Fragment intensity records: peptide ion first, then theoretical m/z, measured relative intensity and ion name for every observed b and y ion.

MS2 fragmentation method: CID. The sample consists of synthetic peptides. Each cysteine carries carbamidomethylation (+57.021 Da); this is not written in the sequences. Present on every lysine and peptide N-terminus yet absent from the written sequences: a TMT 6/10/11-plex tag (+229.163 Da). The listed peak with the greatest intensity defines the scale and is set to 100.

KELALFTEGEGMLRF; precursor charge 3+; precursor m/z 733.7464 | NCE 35
294.218 5 b1^2
322.187 2 y2
358.739 41 b2^2
415.281 44 b3^2
435.271 4 y3
450.800 70 b4^2
507.342 100 b5^2
520.247 1 y9^2
566.312 16 y4
580.876 81 b6^2
587.428 11 b1
593.782 27 y10^2
623.333 49 y5
631.400 19 b7^2
685.842 21 y12^2
695.921 67 b8^2
716.471 8 b2
742.384 1 y13^2
752.376 10 y6
788.953 45 b10^2
809.397 59 y7
817.464 50 b11^2
829.555 4 b3
882.984 21 b12^2
900.592 12 b4
938.440 31 y8
939.526 20 b13^2
1013.676 21 b5
1017.577 1 b14^2
1039.488 44 y9
1160.744 6 b6
1186.556 29 y10
1299.640 9 y11
1370.677 8 y12
1483.761 5 y13

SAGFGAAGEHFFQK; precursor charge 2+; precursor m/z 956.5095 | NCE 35
317.202 10 b1
376.276 69 y1
388.239 12 b2
445.261 22 b3
504.334 21 y2
557.778 6 b10^2
561.301 2 y7^2
592.329 22 b4
596.819 2 y8^2
631.312 7 b11^2
632.338 5 y9^2
649.351 30 b5
651.403 54 y3
660.849 2 y10^2
704.846 5 b12^2
720.388 47 b6
734.383 9 y11^2
762.893 6 y12^2
768.875 10 b13^2
791.425 38 b7
798.471 67 y4
848.446 20 b8
935.530 100 y5
977.489 46 b9
1064.573 10 y6
1114.548 34 b10
1121.594 44 y7
1192.631 34 y8
1261.616 20 b11
1263.668 17 y9
1320.690 34 y10
1408.685 12 b12
1467.758 11 y11
1524.780 20 y12
1536.743 22 b13
1595.817 7 y13

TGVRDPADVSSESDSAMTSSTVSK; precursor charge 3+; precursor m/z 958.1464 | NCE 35
322.208 2 b4^2
331.218 5 b1
376.276 16 y1
379.722 27 b5^2
463.308 50 y2
487.308 7 b3
521.280 100 b8^2
562.376 30 y3
570.810 9 y9^2
614.326 7 y10^2
643.409 5 b4
657.846 7 b11^2
663.424 34 y4
750.456 41 y5
758.436 55 b5
765.883 9 b13^2
779.877 2 y13^2
837.488 59 y6
866.909 32 y15^2
902.432 9 b16^2
916.443 5 y16^2
926.526 45 b7
938.536 70 y7
1009.475 14 y18^2
1041.553 27 b8
1058.002 14 y19^2
1069.576 41 y8
1140.621 23 b9
1156.031 18 b21^2
1193.566 5 y21^2
1205.566 18 b22^2
1227.653 59 b10
1249.082 11 b23^2
1314.685 2 b11
1342.672 7 y11
1429.704 11 y12
1443.728 5 b12
1645.787 9 b14
1732.819 5 b15
1803.856 5 b16
1831.879 25 y16